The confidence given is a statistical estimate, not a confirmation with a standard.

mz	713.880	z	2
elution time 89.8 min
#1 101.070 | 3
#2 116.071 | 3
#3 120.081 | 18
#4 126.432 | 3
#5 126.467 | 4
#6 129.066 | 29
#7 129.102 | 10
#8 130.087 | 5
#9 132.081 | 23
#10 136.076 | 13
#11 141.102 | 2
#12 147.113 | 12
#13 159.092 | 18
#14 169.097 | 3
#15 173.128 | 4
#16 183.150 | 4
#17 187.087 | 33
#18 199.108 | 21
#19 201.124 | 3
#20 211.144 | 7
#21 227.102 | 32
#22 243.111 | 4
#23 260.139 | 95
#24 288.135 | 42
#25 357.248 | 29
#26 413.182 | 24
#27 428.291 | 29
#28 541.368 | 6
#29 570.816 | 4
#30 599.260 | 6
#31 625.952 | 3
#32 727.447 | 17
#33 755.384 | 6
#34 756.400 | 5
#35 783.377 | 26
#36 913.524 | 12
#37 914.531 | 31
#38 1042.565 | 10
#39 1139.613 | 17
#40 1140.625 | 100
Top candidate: TWPEWWLAPIK
Chance of being right: 99%
Modifications: none
Elemental formula: C73H99N15O15
Monoisotopic mass: 1425.7445 Da
Explained intensity: 60%
Cleavages seen: 8 of 10
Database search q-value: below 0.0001
From protein: Alpha/beta hydrolase fold-3 domain-containing protein (SMACR_08628, A0A8S8ZJM6)
Protein's organism: Sordaria macrospora
Precursor neutral mass: 1425.745 Da
Stretches of unproven order: T1-W2, P9-I10
Peak identities: 129.102 = y1-18, 130.087 = y1-17, 141.102 = int AP-28, 147.113 = y1, 159.092 = immonium W, 169.097 = int AP, 183.150 = int PI-28, 199.108 = int PE-28, 211.144 = int PI, 227.102 = int PE, 260.139 = a2, 288.135 = b2, 357.248 = y3, 413.182 = int WPE, 428.291 = y4, 541.368 = y5, 599.260 = int WPEW, 727.447 = y6, 783.377 = int PEWWLA, 913.524 = y7, 1042.565 = y8, 1139.613 = y9

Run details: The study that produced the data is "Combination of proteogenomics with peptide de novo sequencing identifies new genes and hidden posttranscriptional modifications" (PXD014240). Sample species: Sordaria macrospora. Sample conditions: strain: R19027 (wild type); genotype: wild type; genome: PRJNA391581; material: mycelium; time: 7 days; medium: BMM liquid medium; method: trypsin digestion, pH 8. Protein cleavage by trypsin.